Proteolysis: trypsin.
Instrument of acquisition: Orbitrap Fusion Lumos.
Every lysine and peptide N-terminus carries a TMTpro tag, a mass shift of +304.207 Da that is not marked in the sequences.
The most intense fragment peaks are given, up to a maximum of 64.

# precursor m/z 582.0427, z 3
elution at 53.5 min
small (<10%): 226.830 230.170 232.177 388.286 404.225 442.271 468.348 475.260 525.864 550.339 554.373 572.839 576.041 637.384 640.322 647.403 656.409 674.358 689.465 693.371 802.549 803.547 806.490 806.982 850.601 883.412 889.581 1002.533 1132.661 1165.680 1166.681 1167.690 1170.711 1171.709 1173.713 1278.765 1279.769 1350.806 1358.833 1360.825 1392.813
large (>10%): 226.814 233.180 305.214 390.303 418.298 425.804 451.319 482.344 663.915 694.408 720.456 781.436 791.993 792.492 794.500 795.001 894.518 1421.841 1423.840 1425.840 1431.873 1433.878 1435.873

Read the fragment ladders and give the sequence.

A precursor at m/z 582.0427 with charge 3+ means a neutral mass of 1743.106 Da.

Starting from water plus a proton (19.018), the y series reads from the C-terminus:
y1 451.319: +432.301 = K(+304.21)
y 637.384: +186.065 = tentatively W, or A + D, or E + G, order unknown
y 694.408: +57.024 = G
y 781.436: +87.028 = S
y 894.518: +113.082 = L/I
From the end of the y ladder to the whole peptide (MH+): 849.60 = tentatively K(+304.21) + L/I, after taking off the terminal +304.21, order unknown

b series, read from the N-terminus, starting from a proton (1.007):
b1 418.298: +417.291 = L/I with the terminal +304.21
b2 850.601: +432.303 = K(+304.21)

What the steps support is LKLSG[gap 186.065]K; they leave the rest open. Read L as L or I.

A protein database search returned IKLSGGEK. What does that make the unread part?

186.065 = GE (calculated 186.064)
Peptide mass: 1743.108 Da (calculated).

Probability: 99%
Fragment ions: 305.214 -> intact tag, 390.303 -> a1+, 418.298 -> b1+, 425.804 -> b2++, 451.319 -> y1+, 482.344 -> b3++, 525.864 -> b4++, 554.373 -> b5++, 576.041 -> parent-H2O+++, 637.384 -> y3+, 647.403 -> b7++, 663.915 -> y7++, 694.408 -> y4+, 781.436 -> y5+, 850.601 -> b2+, 894.518 -> y6+
Another precursor seems to contribute: DGYADGWAQAGTAR, charge 3, m/z 581.62; its peaks: 404.225 -> y4+, 475.260 -> y5+, 640.322 -> b3+, 674.358 -> y7+, 883.412 -> b6+